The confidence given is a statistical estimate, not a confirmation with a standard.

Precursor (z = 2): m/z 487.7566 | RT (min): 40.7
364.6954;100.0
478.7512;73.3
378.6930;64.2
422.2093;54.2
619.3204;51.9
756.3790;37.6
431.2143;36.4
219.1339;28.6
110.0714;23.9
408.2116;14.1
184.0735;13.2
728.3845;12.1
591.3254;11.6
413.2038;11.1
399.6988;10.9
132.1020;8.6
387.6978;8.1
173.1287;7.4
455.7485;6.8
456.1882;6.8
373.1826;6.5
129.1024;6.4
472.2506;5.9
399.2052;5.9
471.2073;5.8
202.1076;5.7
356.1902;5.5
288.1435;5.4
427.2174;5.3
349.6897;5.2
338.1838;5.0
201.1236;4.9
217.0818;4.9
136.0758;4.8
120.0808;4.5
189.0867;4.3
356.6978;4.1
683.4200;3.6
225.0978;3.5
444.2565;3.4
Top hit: SERVFHSL
ID confidence: 99%
Precursor mass error: +0.5 ppm; Share of listed intensity explained: 62%; Organism: Homo sapiens; Order not fixed by the main ion series: S1-E2
Fragment annotation:
478.7512 precursor-18(2+)
378.6930 b6(2+)
422.2093 b7(2+)
619.3204 b5
756.3790 b6
219.1339 y2
110.0714 H immonium
728.3845 a6
591.3254 a5
413.2038 b7-18(2+)
132.1020 y1
373.1826 b3
472.2506 b4
356.1902 y3
338.1838 y3-18
201.1236 y2-18
217.0818 b2
120.0808 F immonium
189.0867 a2
225.0978 int. HS
444.2565 a4

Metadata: Sample species: Homo sapiens. Sample details: extract: HLA-I bound peptides (immunoprecipitation). The analysis was done without digesting the sample with a protease. Acquisition: HCD on Orbitrap Fusion Lumos.